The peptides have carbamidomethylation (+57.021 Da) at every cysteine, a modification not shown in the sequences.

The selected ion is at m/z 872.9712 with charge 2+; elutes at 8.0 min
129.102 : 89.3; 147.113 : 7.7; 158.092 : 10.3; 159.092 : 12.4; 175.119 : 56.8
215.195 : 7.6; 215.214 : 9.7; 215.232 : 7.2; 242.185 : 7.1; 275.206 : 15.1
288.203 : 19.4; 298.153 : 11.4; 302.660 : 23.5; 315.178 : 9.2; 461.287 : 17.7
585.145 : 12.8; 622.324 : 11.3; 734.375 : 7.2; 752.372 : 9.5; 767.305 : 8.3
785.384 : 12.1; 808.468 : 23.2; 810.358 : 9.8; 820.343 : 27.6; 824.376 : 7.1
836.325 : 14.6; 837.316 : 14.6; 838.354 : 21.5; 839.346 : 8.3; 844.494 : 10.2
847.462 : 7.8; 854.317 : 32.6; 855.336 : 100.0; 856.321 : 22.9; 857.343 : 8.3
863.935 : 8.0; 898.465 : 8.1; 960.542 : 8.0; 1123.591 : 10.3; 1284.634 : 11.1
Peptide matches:
  LKGEGHYIIASDWKK - 0.99
Calculated mass: 1743.9308 Da
Mass error: -1.7 ppm
Bond coverage: 8 of 14
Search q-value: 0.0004
From protein: NAD-dependent epimerase/dehydratase domain-containing protein (LOC100824332, I1IKR6)
Residues: 42-56
Organism: Brachypodium distachyon
Neutral mass: 1743.928 Da
Residues whose order the peaks leave open: L1-K2, G3-H6, A10-D12
Identified fragments:
129.102	y1-H2O
147.113	y1
159.092	imm. W
242.185	b2
275.206	y2
461.287	y3
622.324	b6
734.375	y6
752.372	y13++
785.384	b7
847.462	y7
898.465	b8
960.542	y8
1123.591	y9
1284.634	b12

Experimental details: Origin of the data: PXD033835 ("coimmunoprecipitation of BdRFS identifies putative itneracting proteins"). This one is from Brachypodium distachyon. Conditions of this sample: material: leaf; health: healthy; extract: co-immunoprecipitation eluate, in-gel trypsin digest. The peptides come from proteins digested with trypsin. Measured on Q Exactive HF (HCD).